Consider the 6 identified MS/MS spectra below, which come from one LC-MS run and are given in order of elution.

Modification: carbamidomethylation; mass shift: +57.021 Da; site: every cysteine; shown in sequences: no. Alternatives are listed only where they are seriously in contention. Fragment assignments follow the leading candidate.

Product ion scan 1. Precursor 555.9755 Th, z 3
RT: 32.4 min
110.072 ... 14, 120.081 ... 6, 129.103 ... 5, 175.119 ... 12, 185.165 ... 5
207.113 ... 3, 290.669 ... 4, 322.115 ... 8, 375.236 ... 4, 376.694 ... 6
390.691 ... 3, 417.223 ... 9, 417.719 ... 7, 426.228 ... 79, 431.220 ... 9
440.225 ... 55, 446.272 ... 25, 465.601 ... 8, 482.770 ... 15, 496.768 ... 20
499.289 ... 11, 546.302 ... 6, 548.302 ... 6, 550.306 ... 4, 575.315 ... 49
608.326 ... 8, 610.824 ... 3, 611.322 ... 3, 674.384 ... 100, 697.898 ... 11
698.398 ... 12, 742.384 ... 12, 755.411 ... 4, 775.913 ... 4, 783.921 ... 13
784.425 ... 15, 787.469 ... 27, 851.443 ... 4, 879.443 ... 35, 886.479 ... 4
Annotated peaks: {"175.119": "y1", "375.236": "y3", "446.272": "y4", "575.315": "y5", "674.384": "y6", "787.469": "y7", "697.898": "y12^2", "465.601": "y12^3", "755.411": "y13^2", "783.921": "y14^2", "742.384": "b7", "879.443": "b8", "440.225": "b8^2", "496.768": "b9^2", "546.302": "b10^2", "610.824": "b11^2", "431.220": "b8-18^2", "129.103": "a2", "110.072": "imm H", "611.322": "b11^2+i", "698.398": "y12^2+i", "784.425": "y14^2+i"}
Putative peptide: VGDLRNSHIVEASIR
Confidence: high, 99%
Runners-up: none close
Modified residues: none | Formula: C70H120N24O23 | Calculated monoisotopic mass: 1664.8958 Da | Precursor error: +5.3 ppm

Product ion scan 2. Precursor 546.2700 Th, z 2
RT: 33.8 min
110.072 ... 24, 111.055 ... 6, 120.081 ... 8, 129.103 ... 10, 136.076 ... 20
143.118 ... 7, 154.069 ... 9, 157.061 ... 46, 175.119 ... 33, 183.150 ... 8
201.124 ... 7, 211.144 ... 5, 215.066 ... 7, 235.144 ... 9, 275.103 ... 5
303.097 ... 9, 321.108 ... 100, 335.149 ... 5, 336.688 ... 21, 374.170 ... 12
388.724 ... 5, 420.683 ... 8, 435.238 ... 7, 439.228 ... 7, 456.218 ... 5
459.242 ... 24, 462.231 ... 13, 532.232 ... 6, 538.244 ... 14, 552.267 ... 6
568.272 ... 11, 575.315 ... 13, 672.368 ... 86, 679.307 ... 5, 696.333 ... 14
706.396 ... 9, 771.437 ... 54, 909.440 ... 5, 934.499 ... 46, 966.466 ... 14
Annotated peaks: {"175.119": "y1", "462.231": "y4", "575.315": "y5", "672.368": "y6", "336.688": "y6^2", "771.437": "y7", "934.499": "y8", "321.108": "b2", "374.170": "y3-17", "459.242": "y8-17^2", "303.097": "b2-18", "183.150": "internal PI-28", "211.144": "internal PI", "136.076": "imm Y"}
Putative peptide: (+42.01)-DYVPIATDR
Confidence: fairly high, 90%
Runners-up: none close
Modified residues: acetylation on the N-terminus | Formula: C48H74N12O17 | Calculated monoisotopic mass: 1090.5295 Da | Precursor error: -3.7 ppm | Protein's organism: Homo sapiens

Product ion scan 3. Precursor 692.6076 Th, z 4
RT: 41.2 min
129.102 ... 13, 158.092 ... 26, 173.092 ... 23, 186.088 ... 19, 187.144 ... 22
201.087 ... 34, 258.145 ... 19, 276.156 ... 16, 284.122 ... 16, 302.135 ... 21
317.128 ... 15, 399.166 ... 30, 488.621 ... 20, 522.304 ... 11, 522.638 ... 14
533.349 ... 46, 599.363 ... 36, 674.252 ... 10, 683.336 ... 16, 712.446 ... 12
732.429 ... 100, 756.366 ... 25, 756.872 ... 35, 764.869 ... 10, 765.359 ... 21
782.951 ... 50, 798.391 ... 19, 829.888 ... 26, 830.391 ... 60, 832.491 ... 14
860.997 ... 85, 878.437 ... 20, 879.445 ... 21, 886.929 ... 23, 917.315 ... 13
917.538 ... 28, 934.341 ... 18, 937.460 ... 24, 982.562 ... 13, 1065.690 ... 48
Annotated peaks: {"599.363": "y5", "712.446": "y6", "1065.690": "y9", "533.349": "y9^2", "732.429": "y12^2", "488.621": "y12^3", "782.951": "y13^2", "522.304": "y13^3", "832.491": "y14^2", "860.997": "y15^2", "917.538": "y16^2", "186.088": "b2", "317.128": "b3", "674.252": "b6", "934.341": "b8", "917.315": "b8-17", "158.092": "a2", "258.145": "internal GVT", "399.166": "internal PWD", "522.638": "y13^3+i"}
Putative peptide: NAMNQDMEIGVTPWDPKKIPKQAR
Confidence: fairly high, 90%
Runners-up: none close
Modified residues: none | Formula: C120H195N35O36S2 | Calculated monoisotopic mass: 2766.3945 Da | Precursor error: +2.4 ppm | Protein's organism: Homo sapiens

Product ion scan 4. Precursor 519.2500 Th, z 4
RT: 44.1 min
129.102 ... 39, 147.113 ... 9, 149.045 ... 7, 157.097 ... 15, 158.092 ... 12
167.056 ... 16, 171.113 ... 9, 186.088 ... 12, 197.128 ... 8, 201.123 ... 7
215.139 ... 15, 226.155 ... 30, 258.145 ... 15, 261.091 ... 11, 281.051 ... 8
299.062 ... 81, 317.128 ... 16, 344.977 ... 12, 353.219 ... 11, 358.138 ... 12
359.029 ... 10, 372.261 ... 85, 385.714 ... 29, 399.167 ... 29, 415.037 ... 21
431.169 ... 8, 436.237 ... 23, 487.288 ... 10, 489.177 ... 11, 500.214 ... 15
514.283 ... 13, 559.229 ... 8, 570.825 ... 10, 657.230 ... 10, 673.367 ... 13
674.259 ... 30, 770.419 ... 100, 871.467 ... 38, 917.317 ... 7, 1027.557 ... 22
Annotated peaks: {"147.113": "y1", "372.261": "y3", "487.288": "y4", "673.367": "y5", "770.419": "y6", "385.714": "y6^2", "871.467": "y7", "436.237": "y7^2", "1027.557": "y9", "514.283": "y9^2", "570.825": "y10^2", "186.088": "b2", "317.128": "b3", "431.169": "b4", "559.229": "b5", "674.259": "b6", "129.102": "y1-18", "657.230": "b6-17", "917.317": "b8-17", "158.092": "a2", "157.097": "internal GV", "171.113": "internal IG", "201.123": "internal VT", "226.155": "internal PK", "258.145": "internal GVT", "261.091": "internal ME", "358.138": "internal NQD", "399.167": "internal PWD", "489.177": "internal MNQD", "500.214": "internal TPWD"}
Putative peptide: NAMNQDMEIGVTPWDPKK
Confidence: high, 99%
Runners-up: none close
Modified residues: none | Formula: C89H140N24O29S2 | Calculated monoisotopic mass: 2072.9659 Da | Precursor error: +2.4 ppm | Protein's organism: Homo sapiens

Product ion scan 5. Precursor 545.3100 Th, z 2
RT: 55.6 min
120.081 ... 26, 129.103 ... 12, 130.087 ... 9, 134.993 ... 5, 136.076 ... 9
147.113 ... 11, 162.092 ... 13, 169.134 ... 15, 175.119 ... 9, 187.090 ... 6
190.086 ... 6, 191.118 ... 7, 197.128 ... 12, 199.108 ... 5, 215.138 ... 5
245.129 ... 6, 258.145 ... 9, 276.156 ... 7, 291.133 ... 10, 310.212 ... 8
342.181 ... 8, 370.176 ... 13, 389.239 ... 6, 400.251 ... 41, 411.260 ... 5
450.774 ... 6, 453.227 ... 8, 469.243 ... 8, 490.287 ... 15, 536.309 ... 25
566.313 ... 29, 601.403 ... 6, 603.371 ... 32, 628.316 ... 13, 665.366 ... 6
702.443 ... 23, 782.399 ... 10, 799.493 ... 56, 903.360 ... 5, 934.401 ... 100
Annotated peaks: {"147.113": "y1", "276.156": "y2", "389.239": "y3", "490.287": "y4", "603.371": "y5", "702.443": "y6", "799.493": "y7", "400.251": "y7^2", "450.774": "y8^2", "190.086": "b1", "291.133": "b2", "129.103": "y1-18", "130.087": "y1-17", "258.145": "y2-18", "370.176": "b3-18", "469.243": "b4-18", "162.092": "a1", "536.309": "prec-18^2", "169.134": "internal PV-28", "197.128": "internal PV", "199.108": "internal TP", "215.138": "internal LT", "310.212": "internal PVL", "411.260": "internal TPVL", "120.081": "imm F"}
Putative peptide: (+42.01)-FTPVLTLEK
Confidence: fairly high, 90%
Runners-up: none close
Modified residues: acetylation on the N-terminus | Formula: C52H84N10O15 | Calculated monoisotopic mass: 1088.6118 Da | Precursor error: -5.8 ppm | Protein's organism: Homo sapiens

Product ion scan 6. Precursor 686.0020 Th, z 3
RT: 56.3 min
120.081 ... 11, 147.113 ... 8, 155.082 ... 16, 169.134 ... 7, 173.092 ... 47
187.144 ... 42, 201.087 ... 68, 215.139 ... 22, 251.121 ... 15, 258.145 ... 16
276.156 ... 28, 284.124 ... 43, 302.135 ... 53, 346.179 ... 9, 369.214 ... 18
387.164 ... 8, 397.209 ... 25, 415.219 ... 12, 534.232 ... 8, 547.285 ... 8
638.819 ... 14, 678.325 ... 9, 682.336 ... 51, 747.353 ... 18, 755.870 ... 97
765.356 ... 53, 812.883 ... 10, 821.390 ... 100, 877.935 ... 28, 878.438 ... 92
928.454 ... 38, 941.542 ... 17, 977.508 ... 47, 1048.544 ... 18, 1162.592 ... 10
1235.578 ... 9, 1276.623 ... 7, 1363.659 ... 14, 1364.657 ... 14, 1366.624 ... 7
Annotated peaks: {"147.113": "y1", "276.156": "y2", "547.285": "y4", "678.325": "y5", "765.356": "y6", "878.438": "y7", "977.508": "y8", "1048.544": "y9", "1162.592": "y10", "1276.623": "y11", "638.819": "y11^2", "1363.659": "y12", "682.336": "y12^2", "755.870": "y13^2", "821.390": "y14^2", "877.935": "y15^2", "928.454": "y16^2", "201.087": "b2", "302.135": "b3", "415.219": "b4", "258.145": "y2-18", "747.353": "y6-18", "812.883": "y14-17^2", "284.124": "b3-18", "397.209": "b4-18", "173.092": "a2", "187.144": "internal TL-28", "215.139": "internal TL", "346.179": "internal TLM", "387.164": "internal SNNA", "120.081": "imm F", "1364.657": "y12+i"}
Putative peptide: AETLMFSNNAVISMRDEK
Confidence: high, 99%
Runners-up: none close
Modified residues: none | Formula: C86H142N24O30S2 | Calculated monoisotopic mass: 2054.9765 Da | Precursor error: +3.7 ppm | Protein's organism: Homo sapiens

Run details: Sample organism: Homo sapiens. Peptides were produced with trypsin as the protease. For these spectra the fragmentation method was HCD.